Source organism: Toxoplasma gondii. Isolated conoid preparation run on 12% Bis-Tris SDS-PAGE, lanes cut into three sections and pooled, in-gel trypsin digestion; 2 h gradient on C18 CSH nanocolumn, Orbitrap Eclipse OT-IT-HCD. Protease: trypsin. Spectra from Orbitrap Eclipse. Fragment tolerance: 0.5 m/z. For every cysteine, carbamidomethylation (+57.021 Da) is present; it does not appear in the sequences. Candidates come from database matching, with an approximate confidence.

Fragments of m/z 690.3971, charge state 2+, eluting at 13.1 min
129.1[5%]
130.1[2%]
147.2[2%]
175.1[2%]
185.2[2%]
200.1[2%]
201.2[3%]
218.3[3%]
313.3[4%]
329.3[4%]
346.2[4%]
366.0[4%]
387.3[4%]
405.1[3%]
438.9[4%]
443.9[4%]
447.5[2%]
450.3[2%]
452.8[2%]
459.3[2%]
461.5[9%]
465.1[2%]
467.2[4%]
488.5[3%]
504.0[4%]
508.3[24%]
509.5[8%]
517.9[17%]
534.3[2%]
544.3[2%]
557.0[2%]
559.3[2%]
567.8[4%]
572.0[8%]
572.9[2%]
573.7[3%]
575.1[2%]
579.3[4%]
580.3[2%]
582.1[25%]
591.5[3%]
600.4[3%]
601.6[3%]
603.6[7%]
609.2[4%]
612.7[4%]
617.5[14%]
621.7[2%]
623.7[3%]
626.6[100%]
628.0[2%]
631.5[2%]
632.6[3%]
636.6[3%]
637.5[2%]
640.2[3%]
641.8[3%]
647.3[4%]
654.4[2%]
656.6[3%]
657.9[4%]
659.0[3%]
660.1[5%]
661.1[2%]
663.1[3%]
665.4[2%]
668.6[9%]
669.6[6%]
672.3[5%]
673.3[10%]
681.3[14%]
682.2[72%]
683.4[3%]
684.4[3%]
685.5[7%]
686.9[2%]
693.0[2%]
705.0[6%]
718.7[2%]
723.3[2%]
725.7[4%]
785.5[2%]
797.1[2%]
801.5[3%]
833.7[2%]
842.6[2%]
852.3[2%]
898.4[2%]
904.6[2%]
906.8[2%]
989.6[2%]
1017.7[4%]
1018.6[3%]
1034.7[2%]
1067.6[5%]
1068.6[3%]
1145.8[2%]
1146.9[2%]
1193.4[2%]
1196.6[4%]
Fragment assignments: 147.2 -> y1+, 218.3 -> y2+, 346.2 -> y3+, 459.3 -> y4+, 673.3 -> y6+, 801.5 -> y7+, 1067.6 -> y9+, 313.3 -> b2+, 450.3 -> b3+, 579.3 -> b4+, 461.5 -> b7++, 517.9 -> b8++, 582.1 -> b9++, 617.5 -> b10++, 200.1 -> y2-H2O+, 201.2 -> y2-NH3+, 681.3 -> precursor-H2O++, 682.2 -> precursor-NH3++, 580.3 -> b4+ iso1, 1068.6 -> y9+ iso1
Putative peptide: RRHEQTLIQAK, probability 0.99
Modified residues: none
Monoisotopic mass: 1378.7793 Da
Mass error: +0.2 ppm
Share of listed intensity explained: 35%
Backbone bonds with an ion: 8 of 10
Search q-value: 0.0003
Source protein: PH domain-containing protein (TGME49_208340, S8GKP6)
Position in protein: 884-894
Taxon: Toxoplasma gondii
Residues the ladder does not order: T6-L7